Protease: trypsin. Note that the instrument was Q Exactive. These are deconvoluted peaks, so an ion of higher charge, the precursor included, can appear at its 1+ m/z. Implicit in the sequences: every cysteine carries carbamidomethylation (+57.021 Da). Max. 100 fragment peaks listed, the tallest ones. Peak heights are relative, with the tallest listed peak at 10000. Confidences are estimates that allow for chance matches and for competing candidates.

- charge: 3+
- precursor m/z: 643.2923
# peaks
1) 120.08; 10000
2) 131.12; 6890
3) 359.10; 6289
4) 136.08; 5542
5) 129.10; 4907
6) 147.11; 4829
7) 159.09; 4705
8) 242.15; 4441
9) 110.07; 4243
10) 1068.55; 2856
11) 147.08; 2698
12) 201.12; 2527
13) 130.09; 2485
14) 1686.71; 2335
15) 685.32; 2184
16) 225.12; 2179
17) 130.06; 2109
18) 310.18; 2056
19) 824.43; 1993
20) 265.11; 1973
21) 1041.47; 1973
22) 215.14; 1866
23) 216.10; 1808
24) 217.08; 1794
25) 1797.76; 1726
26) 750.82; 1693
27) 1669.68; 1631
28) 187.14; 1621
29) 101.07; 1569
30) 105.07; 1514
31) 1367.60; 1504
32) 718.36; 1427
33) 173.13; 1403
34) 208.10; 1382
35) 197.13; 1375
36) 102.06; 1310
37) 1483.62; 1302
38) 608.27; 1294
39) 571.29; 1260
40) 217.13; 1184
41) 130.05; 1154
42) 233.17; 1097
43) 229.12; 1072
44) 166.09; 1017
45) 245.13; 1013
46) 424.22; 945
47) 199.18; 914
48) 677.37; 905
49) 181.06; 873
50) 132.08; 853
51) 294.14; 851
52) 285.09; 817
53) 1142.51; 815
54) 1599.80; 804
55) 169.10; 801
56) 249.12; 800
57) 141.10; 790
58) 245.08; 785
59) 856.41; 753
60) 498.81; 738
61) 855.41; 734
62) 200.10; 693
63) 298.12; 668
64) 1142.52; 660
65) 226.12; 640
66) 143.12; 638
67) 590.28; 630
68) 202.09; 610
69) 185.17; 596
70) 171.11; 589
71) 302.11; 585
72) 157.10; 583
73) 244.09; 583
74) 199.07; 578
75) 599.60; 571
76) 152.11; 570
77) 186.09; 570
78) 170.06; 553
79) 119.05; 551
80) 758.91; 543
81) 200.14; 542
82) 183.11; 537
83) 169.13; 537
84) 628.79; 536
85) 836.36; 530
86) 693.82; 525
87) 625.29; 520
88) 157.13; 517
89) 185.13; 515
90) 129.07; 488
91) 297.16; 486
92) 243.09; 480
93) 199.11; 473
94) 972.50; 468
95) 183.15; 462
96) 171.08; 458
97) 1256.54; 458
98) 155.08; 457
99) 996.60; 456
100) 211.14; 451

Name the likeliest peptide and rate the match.
LQWDENTGEHFFNYK
Reliability: 99%

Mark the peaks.
101.07	imm(Q)
102.06	imm(E)
110.07	imm(H)
120.08	imm(F)
129.10	y1-H2O
130.09	y1-NH3
136.08	imm(Y)
147.08	y2-NH3^2
147.11	y1
159.09	imm(W)
216.10	internal NT
217.08	internal DE-CO
225.12	b2-NH3
242.15	b2
244.09	internal EN
245.08	internal DE
302.11	internal WD
310.18	y2
424.22	y3
571.29	y4
628.79	y10^2
718.36	y5
750.82	y12^2
855.41	y6
856.41	y6 M+1
1041.47	y8
1142.52	y9
1367.60	y11-H2O
1483.62	y12-NH3
1669.68	y13-NH3
1686.71	y13
1797.76	y14-NH3

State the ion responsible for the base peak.
For m/z 120.08, the assignment is imm(F): the immonium ion of phenylalanine.

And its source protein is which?
Chitinase domain-containing protein 1 (chid1, Q7SYK0), residues 330 to 344.